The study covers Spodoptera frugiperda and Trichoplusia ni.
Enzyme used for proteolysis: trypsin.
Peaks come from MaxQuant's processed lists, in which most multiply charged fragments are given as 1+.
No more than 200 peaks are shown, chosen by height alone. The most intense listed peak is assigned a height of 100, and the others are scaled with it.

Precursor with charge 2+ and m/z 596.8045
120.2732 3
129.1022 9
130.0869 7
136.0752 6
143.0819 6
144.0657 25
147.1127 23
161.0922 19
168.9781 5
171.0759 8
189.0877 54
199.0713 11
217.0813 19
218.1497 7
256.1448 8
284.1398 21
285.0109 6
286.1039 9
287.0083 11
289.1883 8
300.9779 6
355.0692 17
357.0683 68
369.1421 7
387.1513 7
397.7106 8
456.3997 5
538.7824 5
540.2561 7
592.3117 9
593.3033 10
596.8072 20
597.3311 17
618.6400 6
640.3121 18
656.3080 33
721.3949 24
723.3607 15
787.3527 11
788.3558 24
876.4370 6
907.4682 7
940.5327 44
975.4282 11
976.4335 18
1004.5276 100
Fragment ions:
* 129.1022 = y1-H2O
* 130.0869 = y1-NH3
* 147.1127 = y1
* 161.0922 = a2
* 171.0759 = b2-H2O
* 189.0877 = b2
* 593.3033 = y5
* 596.8072 = p++
* 640.3121 = b6-NH3
* 721.3949 = y6
* 907.4682 = y7
* 940.5327 = y8-CH4SO
* 1004.5276 = y8
Best candidate: STPWKGELM(+15.99)K
Est. probability: 0.99
Also possible: none
Mass error: -1.1 ppm; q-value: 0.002; Neutral mass: 1191.594 Da; Residues whose order the peaks leave open: S1-T2, G6-M9